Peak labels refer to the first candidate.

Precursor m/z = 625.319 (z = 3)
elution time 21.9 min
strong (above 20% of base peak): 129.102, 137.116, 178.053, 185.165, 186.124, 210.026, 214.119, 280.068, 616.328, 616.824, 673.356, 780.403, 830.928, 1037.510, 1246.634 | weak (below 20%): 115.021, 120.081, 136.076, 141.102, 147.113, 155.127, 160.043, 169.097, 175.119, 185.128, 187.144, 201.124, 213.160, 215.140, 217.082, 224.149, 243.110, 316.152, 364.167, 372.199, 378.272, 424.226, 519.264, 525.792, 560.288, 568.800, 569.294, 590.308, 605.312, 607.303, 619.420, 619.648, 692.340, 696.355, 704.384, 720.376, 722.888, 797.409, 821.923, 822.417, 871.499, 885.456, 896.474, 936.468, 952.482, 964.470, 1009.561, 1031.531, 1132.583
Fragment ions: y1 at 155.127, y3 at 378.272, y6 at 619.420, y8 at 871.499, y9 at 1031.531, y10 at 1132.583, y11 at 1246.634, y12(2+) at 673.356, y13(2+) at 722.888, y14(2+) at 780.403, y15(2+) at 830.928, b2 at 214.119, y1-H2O at 137.116, y15-H2O(2+) at 821.923, y15-NH3(2+) at 822.417, a2 at 186.124, precursor-NH3(3+) at 619.648, int VTD at 316.152
Proposed peptide: NVTDVVNTC[+57.0215]HDAGISK[+8.0142]K[+8.0142], confident
PTMs: carbamidomethylation on C9, a heavy SILAC label on K16 and a heavy SILAC label on K17
Molecular formula: C64[13C]12H128N20[15N]4O28S
Bonds covered: 11 of 16
Protein match: RNA-splicing ligase RtcB homolog (RTCB, Q9Y3I0)
Organism: Homo sapiens
Observed mass: 1872.935 Da

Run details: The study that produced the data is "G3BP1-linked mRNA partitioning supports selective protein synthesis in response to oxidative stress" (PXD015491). The sample originates from Homo sapiens. The sample: strain: PC-3; material: cells; extract: streptavidin pull-down of APEX-biotinylated proteins; silac mix: light empty-vector APEX control and heavy APEX-G3BP1. The peptides come from proteins digested with trypsin. These are HCD spectra acquired on Orbitrap Fusion Lumos.